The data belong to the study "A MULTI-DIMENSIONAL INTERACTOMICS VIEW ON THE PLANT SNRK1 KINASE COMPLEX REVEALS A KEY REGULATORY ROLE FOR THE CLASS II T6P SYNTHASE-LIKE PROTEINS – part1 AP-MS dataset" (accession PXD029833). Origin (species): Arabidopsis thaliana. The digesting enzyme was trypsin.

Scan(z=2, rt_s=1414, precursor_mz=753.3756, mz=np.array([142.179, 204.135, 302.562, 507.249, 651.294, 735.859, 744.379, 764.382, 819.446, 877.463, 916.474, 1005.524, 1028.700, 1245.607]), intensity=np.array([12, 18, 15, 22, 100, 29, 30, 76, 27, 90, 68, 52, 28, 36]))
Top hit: VGTENGALLGSSSEGK
Estimated probability: 90%
Modifications: none
Formula: C61H104N18O26
Calculated monoisotopic mass: 1504.7369 Da
Precursor error: -0.2 ppm
Explained intensity: 64%
Cleavages seen: 6 of 15
Precursor neutral mass: 1504.737 Da
Order not fixed by the main ion series: V1-N5, G6-A7, G10-S11, S12-E14, G15-K16
Matched peaks:
m/z 204.135: y2
m/z 507.249: y5
m/z 651.294: y7
m/z 744.379: parent-H2O^2
m/z 764.382: y8
m/z 877.463: y9
m/z 1005.524: y11